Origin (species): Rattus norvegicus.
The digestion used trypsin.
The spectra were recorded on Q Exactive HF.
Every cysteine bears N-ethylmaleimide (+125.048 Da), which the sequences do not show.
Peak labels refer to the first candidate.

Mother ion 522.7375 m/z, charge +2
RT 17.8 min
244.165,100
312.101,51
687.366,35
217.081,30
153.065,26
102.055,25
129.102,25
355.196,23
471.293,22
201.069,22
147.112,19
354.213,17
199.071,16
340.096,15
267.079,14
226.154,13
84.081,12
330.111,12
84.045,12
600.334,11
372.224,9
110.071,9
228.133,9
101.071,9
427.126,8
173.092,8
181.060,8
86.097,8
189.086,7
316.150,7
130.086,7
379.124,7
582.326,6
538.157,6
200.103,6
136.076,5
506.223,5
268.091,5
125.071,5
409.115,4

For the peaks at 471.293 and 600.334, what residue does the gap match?
Gap: 129.041 | Match: glutamate (E) | Residue mass: 129.043

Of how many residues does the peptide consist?
Number of residues: 8.

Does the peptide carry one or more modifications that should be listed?
No modifications to list.

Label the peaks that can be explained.
147.112 (y1 +K), 244.165 (y2 +P), 372.224 (y3 +Q), 471.293 (y4 +V), 600.334 (y5 +E), 687.366 (y6 +S), 129.102 (y1-H2O), 130.086 (y1-NH3), 226.154 (y2-H2O), 354.213 (y3-H2O), 355.196 (y3-NH3), 582.326 (y5-H2O), 340.096 (b2-H2O), 427.126 (b3-H2O), 102.055 (a1), 330.111 (a2), 189.086 (int(SE-CO)), 199.071 (int(SE-H2O)), 217.081 (int(SE)), 228.133 (int(VQ)), 316.150 (int(SEV)), 84.045 (imm(E-H2O)), 84.081 (imm(K-NH3)), 101.071 (imm(Q))

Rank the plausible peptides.
ECSEVQPK (prob. 99%)

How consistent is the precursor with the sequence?
Referenced to the computed m/z of 522.7370, the error is +1.0 ppm.

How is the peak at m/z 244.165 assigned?
Identity of m/z 244.165: y2 - the last 2 residues (PK), charge 1+.